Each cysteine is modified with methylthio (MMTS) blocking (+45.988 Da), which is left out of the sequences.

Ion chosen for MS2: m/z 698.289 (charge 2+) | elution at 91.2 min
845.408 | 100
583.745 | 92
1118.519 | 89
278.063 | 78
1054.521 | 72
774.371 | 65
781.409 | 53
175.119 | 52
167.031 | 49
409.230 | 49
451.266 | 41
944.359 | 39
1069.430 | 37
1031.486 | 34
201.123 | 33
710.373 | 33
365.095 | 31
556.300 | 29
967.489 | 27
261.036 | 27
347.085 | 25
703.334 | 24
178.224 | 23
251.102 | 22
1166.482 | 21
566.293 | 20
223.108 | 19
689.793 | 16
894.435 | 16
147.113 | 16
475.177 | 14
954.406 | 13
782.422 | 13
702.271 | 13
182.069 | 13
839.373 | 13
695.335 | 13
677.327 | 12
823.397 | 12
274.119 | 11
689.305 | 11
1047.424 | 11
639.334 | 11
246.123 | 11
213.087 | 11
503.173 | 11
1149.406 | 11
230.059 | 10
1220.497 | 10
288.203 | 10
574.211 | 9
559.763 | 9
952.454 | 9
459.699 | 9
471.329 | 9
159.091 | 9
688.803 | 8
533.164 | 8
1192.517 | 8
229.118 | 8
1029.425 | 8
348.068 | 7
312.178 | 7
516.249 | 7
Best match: CQSWAAM(ox)FPHR (prob. 99%)
Chemical formula: C60H86N18O15S3
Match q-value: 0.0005
Protein: Plasminogen (Plg, P20918)
Protein's organism: Mus musculus
Peak assignments: 175.119 y1 | 312.178 y2 | 409.230 y3 | 556.300 y4 | 703.334 y5 | 774.371 y6 | 845.408 y7 | 1031.486 y8 | 516.249 y8²⁺ | 1118.519 y9 | 559.763 y9²⁺ | 278.063 b2 | 365.095 b3 | 639.334 y5-CH4SO | 710.373 y6-CH4SO | 781.409 y7-CH4SO | 967.489 y8-CH4SO | 1054.521 y9-CH4SO | 261.036 b2-NH3 | 347.085 b3-H2O | 348.068 b3-NH3 | 533.164 b4-H2O | 246.123 int(SW-CO) | 274.119 int(SW) | 159.091 imm. W

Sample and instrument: Organism: Mus musculus. Experimental condition: strain: TSGFP trophoblast stem cell line; material: trophoblast stem cells; genotype: Tbl1x-3xFlag overexpression; treatment: PD0325901; dose: 3 µM; extract: anti-FLAG co-immunoprecipitation of nuclear extract, on-bead digest; method: Orbitrap Fusion Lumos. Peptides were produced with trypsin as the protease. MS2 fragmentation method: HCD.